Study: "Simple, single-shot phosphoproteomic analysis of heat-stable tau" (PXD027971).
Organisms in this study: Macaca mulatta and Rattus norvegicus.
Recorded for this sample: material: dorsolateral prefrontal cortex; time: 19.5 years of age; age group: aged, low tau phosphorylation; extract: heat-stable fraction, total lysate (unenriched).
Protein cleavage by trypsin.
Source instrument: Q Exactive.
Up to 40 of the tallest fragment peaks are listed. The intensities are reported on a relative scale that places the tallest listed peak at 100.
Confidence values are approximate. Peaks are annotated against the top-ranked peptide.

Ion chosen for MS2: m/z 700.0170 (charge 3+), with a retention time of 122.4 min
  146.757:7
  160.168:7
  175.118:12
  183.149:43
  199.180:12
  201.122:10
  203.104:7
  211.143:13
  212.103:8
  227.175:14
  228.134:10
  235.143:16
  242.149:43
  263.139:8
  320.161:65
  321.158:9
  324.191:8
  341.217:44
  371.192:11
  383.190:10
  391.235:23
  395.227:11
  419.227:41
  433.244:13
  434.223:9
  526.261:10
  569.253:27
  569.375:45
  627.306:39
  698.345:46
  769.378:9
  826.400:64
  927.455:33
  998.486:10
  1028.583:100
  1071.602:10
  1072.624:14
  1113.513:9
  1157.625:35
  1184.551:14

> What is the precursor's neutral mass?
2097.029 Da, i.e. (m/z − 1.00728) × 3.

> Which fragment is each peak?
175.118 y1 | 526.261 y4 | 627.306 y5 | 698.345 y6 | 769.378 y7 | 826.400 y8 | 927.455 y9 | 998.486 y10 | 1113.513 y11 | 1184.551 y12 | 320.161 b3 | 419.227 b4 | 321.158 y2-NH3 | 391.235 a4 | 383.190 int. PIGD | 569.253 int. PIGDAD

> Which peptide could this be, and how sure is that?
GVYVLPIGDADATGAATTSYR - 0.99

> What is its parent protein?
MAP6 domain-containing protein 1 (MAP6D1, H9FZZ6, Macaca mulatta), residues 114 to 134.